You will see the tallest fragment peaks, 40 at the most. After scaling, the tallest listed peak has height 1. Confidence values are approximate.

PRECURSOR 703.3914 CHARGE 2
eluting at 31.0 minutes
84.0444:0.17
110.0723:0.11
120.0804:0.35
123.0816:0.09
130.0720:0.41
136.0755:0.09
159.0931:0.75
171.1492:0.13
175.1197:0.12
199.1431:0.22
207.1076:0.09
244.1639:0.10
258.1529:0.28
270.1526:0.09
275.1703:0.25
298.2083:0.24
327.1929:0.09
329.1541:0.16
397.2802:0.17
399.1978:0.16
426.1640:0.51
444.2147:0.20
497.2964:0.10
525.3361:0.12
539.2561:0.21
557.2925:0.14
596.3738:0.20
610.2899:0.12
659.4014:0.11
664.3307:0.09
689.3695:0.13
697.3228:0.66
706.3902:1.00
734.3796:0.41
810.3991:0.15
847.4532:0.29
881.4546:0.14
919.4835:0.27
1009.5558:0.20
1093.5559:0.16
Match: VVVVQAISALC[Trioxidation]QK
Estimated confidence: 0.85
Next best: none in contention
Modified residues: trioxidation on C11; Neutral mass: 1404.768 Da; Order not shown by the fragments: Q12-K13
Marked peaks:
697.3228	y6
426.1640	y3
275.1703	y2
298.2083	b3
199.1431	b2
539.2561	y4
596.3738	b6
84.0444	immonium Q-NH3
397.2802	b4
810.3991	y7
171.1492	a2
525.3361	b5
610.2899	y5

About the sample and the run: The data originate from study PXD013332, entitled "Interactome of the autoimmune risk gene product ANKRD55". organism=Homo sapiens. Experimental condition: strain: HEK293; material: cells; genotype: overexpression of FLAG-ANKRD55 isoform 001; extract: total protein extract, FLAG immunoprecipitate; method: nanoLC-MS/MS, LTQ Orbitrap XL, DDA CID. Proteins were subjected to digestion with trypsin. Ions fragmented via CID.